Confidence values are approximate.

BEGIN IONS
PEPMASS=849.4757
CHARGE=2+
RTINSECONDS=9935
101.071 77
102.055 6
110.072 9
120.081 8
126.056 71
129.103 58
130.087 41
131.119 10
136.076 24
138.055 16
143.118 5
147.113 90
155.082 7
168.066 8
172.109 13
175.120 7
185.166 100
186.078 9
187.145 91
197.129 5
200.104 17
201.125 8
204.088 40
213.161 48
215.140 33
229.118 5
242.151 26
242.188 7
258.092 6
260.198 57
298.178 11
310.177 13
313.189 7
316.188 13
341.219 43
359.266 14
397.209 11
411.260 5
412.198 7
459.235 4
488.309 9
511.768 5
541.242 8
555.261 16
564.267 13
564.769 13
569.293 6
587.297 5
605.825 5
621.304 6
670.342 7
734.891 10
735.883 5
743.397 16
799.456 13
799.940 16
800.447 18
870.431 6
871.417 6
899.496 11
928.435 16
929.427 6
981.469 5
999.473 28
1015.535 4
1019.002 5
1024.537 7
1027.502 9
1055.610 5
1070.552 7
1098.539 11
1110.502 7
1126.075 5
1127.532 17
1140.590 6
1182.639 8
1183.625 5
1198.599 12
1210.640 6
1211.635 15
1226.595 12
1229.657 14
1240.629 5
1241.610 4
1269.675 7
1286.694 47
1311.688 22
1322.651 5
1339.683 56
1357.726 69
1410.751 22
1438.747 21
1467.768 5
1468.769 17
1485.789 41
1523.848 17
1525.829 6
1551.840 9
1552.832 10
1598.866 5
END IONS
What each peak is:
- 185.166: a2
- 147.113: y1
- 101.071: imm. Q
- 1357.726: y12
- 129.103: y1-H2O
- 260.198: y2
- 1339.683: b12
- 213.161: b2
- 1286.694: y11
- 341.219: b3
- 1485.789: y13
- 130.087: y1-NH3
- 242.151: int LQ
- 1410.751: a13
- 1311.688: a12
- 1438.747: b13
- 800.447: y14++ 13C
- 1468.769: y13-NH3
- 1523.848: a14
- 200.104: int QA
- 799.940: y14++
- 743.397: y13++
- 1229.657: y10
- 359.266: y3
- 172.109: int QA-CO
- 899.496: y7
- 734.891: y13-NH3++
- 1552.832: b14 13C
- 488.309: y4
- 1551.840: b14
- 541.242: int PWQE
- 201.125: int EV-CO
- 1182.639: a11
- 242.188: y2-H2O
- 1269.675: y11-NH3
- 670.342: b12++
- 412.198: int PWQ
- 313.189: int LQA
- 102.055: imm. E
- 1210.640: b11
- 1467.768: y13-H2O
- 1598.866: y14
- 605.825: b11++
- 229.118: int EV
- 1322.651: b12-NH3
- 1055.610: y8
Likeliest peptide: VLQAGSSRPWQEVLK
Reliability: confident
Theoretical neutral mass: 1696.9261 Da
Precursor error: +6.4 ppm
Backbone bonds with an ion: 11 of 14
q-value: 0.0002
Residues the ladder does not order: P9-Q11

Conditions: Re-analysis of ten public label-free fecal metaproteomics datasets from healthy adults across several countries, aiming to define core and variable gut microbial functions and taxon contributions to metabolic pathways. Results are rank-based or averaged across datasets because preparation and analytical methods differ. Fecal samples from existing datasets; LC-MS/MS data-dependent label-free acquisition on Orbitrap instruments, no subcellular or offline peptide fractionation; preparation per original studies. The sample: organism: human gut metagenome; material: feces; clinical group: healthy. Proteolysis: trypsin. The instrument in this experiment was orbitrap; ions were fragmented by HCD.